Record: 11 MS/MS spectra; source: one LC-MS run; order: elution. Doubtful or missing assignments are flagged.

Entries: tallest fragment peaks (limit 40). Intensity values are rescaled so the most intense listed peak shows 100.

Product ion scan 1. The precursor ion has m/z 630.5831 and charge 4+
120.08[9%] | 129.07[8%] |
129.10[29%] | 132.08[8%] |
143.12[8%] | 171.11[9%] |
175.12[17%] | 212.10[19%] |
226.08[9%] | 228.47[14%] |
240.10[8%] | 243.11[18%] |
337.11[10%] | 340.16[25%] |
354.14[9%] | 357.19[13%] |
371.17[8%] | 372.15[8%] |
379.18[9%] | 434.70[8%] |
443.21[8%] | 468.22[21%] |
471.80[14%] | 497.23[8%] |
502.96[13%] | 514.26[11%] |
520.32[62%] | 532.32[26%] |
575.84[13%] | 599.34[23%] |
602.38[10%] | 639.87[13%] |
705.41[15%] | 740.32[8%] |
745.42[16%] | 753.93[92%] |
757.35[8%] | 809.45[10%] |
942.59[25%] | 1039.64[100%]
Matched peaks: 175.12 (y1), 532.32 (y4), 942.59 (y8), 471.80 (y8 2+), 1039.64 (y9), 520.32 (y9 2+), 705.41 (y12 2+), 753.93 (y13 2+), 502.96 (y13 3+), 171.11 (b2), 514.26 (b5), 757.35 (b7), 575.84 (y10-NH3 2+), 639.87 (y11-NH3 2+), 745.42 (y13-NH3 2+), 809.45 (y14-NH3 2+), 740.32 (b7-NH3), 143.12 (a2), 212.10 (internal PN), 243.11 (internal NQ), 340.16 (internal QPN), 371.17 (internal NQQ), 468.22 (internal NQQP), 120.08 (immonium F)
Putative IDs:
* LGTNQENQQPNQQPPGKKPFLR (90%)
Intensity explained: 76%

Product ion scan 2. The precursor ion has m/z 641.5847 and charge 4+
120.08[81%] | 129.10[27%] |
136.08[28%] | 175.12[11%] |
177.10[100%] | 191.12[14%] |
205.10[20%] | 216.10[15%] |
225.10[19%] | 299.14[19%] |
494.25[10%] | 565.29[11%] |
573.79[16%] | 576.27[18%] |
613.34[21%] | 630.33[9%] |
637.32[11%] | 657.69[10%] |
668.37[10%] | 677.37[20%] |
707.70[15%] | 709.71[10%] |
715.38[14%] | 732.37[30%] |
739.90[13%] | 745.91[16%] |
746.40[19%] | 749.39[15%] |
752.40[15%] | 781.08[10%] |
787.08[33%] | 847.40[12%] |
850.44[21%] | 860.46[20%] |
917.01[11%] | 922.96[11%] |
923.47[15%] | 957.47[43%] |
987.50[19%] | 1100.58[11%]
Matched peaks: 749.39 (y6), 850.44 (y7), 987.50 (y8), 494.25 (y8 2+), 1100.58 (y9), 739.90 (y12 2+), 860.46 (y14 2+), 917.01 (y15 2+), 715.38 (y18 3+), 787.08 (y20 3+), 205.10 (b2), 957.47 (b9), 732.37 (b13 2+), 129.10 (y1-H2O), 177.10 (a2), 637.32 (precursor-NH3 4+), 216.10 (internal SQ), 225.10 (internal SH), 120.08 (immonium F), 136.08 (immonium Y)
Putative IDs:
* GFSQSSHLIQHQIIHTGERPYK (90%)
Intensity explained: 66%

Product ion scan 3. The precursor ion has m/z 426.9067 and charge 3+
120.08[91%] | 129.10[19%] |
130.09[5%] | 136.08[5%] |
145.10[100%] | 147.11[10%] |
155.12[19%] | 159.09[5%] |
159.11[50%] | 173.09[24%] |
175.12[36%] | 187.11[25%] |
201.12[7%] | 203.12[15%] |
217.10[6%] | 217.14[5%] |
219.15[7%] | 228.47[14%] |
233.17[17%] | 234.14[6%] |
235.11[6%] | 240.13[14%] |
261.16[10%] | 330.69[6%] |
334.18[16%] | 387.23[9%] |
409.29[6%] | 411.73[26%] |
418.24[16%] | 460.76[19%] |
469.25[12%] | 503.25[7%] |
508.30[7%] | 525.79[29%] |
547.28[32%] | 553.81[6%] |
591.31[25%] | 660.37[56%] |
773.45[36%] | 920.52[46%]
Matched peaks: 175.12 (y1), 418.24 (y3), 547.28 (y4), 660.37 (y5), 330.69 (y5 2+), 773.45 (y6), 387.23 (y6 2+), 920.52 (y7), 460.76 (y7 2+), 553.81 (y9 2+), 173.09 (b2), 145.10 (a2), 159.11 (internal SV-CO), 187.11 (internal SV), 233.17 (internal FL-CO), 261.16 (internal FL), 334.18 (internal SVF), 120.08 (immonium F)
Putative IDs:
* TASVFLLEKDR (99%)
Intensity explained: 70%

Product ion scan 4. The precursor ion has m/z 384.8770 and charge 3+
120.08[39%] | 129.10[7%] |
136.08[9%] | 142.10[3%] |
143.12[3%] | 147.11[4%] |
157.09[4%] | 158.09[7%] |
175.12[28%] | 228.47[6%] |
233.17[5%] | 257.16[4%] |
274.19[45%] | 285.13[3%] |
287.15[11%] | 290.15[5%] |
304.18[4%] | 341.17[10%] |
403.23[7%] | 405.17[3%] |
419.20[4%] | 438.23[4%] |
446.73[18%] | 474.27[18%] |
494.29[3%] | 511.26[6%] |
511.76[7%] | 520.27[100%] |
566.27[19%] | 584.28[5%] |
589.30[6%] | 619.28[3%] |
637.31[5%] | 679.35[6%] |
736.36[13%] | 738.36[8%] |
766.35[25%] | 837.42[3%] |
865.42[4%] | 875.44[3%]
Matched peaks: 175.12 (y1), 274.19 (y2), 403.23 (y3), 474.27 (y4), 589.30 (y5), 736.36 (y6), 446.73 (y7 2+), 520.27 (y8 2+), 679.35 (b5), 158.09 (y1-NH3), 257.16 (y2-NH3), 875.44 (y7-NH3), 511.26 (y8-H2O 2+), 233.17 (a2), 304.18 (internal FR), 419.20 (internal RFD), 566.27 (internal FRFD), 120.08 (immonium F), 511.76 (y8-H2O 2+ 13C)
Putative IDs:
* LFRFDAEVR (99%)
Intensity explained: 73%

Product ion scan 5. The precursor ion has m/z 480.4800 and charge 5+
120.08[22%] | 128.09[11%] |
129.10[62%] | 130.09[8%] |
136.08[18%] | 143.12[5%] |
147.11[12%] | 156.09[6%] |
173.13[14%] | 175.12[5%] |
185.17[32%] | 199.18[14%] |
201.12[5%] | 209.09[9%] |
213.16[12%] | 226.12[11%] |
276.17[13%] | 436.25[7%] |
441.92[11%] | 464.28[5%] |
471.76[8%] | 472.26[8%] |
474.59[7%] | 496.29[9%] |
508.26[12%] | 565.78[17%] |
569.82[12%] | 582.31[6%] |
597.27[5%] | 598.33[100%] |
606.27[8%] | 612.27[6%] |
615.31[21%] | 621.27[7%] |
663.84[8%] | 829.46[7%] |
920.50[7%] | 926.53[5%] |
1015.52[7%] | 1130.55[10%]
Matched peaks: 147.11 (y1), 926.53 (y9), 129.10 (y1-H2O), 130.09 (y1-NH3), 199.18 (a2)
Putative IDs:
* LIEGVHPGSLVEKLPDSPALAKK (60%)
* anything else (40%)
Probably mixed in: VLVDGEEHVGFLK (3+, m/z 481.26): 213.16 (b2), 464.28 (y4), 829.46 (y7), 1015.52 (y9), 1130.55 (y10)

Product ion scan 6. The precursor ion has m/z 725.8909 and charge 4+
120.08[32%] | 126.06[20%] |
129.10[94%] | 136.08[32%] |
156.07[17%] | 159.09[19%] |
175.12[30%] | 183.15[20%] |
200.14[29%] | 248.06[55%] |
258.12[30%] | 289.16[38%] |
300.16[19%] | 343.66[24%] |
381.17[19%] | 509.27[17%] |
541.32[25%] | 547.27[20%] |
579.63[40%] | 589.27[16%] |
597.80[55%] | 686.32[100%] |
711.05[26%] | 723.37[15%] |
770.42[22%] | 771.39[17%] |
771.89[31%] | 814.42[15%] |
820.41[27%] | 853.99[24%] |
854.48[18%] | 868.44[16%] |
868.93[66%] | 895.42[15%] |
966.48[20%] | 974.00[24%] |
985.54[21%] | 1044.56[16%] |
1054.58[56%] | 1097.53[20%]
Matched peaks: 175.12 (y1), 289.16 (y2), 589.27 (y5), 686.32 (y6), 343.66 (y6 2+), 814.42 (y7), 1097.53 (y10), 597.80 (y11 2+), 711.05 (y19 3+), 258.12 (b2), 770.42 (b7), 381.17 (internal PPAD), 509.27 (internal PPADK), 159.09 (immonium W)
Putative IDs:
* WAVGIKDPQIRDLLTPPADKPGQDNR (90%)
Intensity explained: 36%

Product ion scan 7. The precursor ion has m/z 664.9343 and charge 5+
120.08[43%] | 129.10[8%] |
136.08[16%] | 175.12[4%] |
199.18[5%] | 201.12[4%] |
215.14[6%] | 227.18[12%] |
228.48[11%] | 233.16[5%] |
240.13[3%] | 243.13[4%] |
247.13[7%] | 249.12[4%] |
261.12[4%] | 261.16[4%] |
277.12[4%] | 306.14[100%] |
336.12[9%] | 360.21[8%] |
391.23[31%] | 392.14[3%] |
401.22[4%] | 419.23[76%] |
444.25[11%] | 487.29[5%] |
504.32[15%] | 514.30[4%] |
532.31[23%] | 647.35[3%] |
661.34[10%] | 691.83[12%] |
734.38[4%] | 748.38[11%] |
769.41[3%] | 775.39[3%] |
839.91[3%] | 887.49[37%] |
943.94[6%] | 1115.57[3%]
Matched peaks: 175.12 (y1), 887.49 (y8), 444.25 (y8 2+), 661.34 (y12 2+), 775.39 (y14 2+), 839.91 (y15 2+), 243.13 (b2), 691.83 (b12 2+), 748.38 (b13 2+), 943.94 (b16 2+), 215.14 (a2), 336.12 (internal GDY), 392.14 (internal FED), 120.08 (immonium F), 136.08 (immonium Y)
Putative IDs:
* LEEKKPPEADMNIFEDIGDYVPSTTKTPR (90%)
Intensity explained: 34%

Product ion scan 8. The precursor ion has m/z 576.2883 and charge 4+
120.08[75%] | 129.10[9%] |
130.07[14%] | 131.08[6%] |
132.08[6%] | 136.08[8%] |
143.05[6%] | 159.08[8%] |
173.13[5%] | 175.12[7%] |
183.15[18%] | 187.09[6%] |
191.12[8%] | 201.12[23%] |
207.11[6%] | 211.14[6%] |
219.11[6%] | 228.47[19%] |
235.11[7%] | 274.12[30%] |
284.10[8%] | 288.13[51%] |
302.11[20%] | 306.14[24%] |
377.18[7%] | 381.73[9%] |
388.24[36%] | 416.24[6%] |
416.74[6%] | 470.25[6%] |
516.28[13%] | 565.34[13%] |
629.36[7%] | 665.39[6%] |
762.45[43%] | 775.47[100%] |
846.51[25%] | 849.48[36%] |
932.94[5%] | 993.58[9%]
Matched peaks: 175.12 (y1), 470.25 (y4), 201.12 (a2), 120.08 (immonium F)
Putative IDs:
* DIPLSLMNDWKDEFKAHSR (60%)
* anything else (40%)
Probably mixed in: ASFAPISFAIK (2+, m/z 576.33): 159.08 (b2), 306.14 (b3), 377.18 (b4), 565.34 (y5), 775.47 (y7), 846.51 (y8), 993.58 (y9)

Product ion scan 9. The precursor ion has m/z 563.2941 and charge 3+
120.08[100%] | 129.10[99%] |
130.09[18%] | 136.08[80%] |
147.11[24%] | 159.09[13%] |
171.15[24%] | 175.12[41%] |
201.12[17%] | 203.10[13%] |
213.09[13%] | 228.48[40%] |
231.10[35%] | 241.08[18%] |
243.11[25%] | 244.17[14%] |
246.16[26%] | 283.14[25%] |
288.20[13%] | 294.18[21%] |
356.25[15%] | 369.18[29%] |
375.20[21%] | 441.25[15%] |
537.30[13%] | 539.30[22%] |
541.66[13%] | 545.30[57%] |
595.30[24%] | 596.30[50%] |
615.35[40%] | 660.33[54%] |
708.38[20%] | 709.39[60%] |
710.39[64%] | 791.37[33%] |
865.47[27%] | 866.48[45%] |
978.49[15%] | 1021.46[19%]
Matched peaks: 175.12 (y1), 246.16 (y2), 375.20 (y3), 545.30 (y5), 660.33 (y6), 791.37 (y7), 1021.46 (y9), 441.25 (b4), 537.30 (b5-NH3), 171.15 (a2)
Putative IDs:
* VVNQLLTEMDGLEAR (99%)
Intensity explained: 23%

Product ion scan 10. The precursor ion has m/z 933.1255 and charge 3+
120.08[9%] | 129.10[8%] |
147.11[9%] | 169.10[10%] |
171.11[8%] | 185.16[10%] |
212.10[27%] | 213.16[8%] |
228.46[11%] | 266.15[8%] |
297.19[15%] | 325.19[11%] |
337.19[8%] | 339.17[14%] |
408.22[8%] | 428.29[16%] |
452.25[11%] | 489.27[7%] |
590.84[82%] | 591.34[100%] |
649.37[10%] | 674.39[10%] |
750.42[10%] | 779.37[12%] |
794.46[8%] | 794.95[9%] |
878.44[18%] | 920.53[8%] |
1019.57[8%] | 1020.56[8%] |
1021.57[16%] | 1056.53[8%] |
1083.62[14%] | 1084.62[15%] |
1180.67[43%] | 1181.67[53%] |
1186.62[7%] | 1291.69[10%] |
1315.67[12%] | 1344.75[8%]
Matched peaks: 147.11 (y1), 428.29 (y4), 1056.53 (y11), 213.16 (b2), 489.27 (b4), 129.10 (y1-H2O), 185.16 (a2), 120.08 (immonium F)
Putative IDs:
* IVEFLQSFDEITAM(+15.99)TGDGVNDAPALK (60%)
* anything else (40%)
Probably mixed in: AVTPPMPLLTPATPGGLPPAAAVAAAAATAK (3+, m/z 932.19): 171.11 (b2), 674.39 (y8), 920.53 (b9), 1021.57 (b10), 1083.62 (y13), 1180.67 (y14)

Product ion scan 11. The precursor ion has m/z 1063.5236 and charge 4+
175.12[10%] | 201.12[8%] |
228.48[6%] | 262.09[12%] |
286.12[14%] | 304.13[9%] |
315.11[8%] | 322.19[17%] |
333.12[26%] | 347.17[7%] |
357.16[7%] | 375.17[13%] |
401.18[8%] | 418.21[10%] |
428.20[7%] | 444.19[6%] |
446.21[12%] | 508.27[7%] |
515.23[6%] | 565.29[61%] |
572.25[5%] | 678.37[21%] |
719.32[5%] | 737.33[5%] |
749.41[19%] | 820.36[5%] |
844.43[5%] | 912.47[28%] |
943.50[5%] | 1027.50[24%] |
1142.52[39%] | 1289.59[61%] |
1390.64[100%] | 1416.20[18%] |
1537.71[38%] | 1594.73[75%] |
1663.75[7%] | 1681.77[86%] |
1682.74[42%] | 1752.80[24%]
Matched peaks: 175.12 (y1), 844.43 (y7), 943.50 (y8), 1416.20 (y24 2+), 1289.59 (b11-H2O)
Putative IDs:
* VQQYPFTADQEIPETDWEVYLRETANAIVSQQTPQR (60%)
* anything else (40%)

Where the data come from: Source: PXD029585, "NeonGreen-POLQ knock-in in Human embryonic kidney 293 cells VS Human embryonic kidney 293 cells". Organism(s): Homo sapiens. Sample details: strain: HEK-293T; material: nuclear extract; extract: mNeonGreen-Trap immunoprecipitation. The peptides result from digestion with trypsin. Peptides were fragmented with HCD and the spectra were recorded on Orbitrap Exploris 480.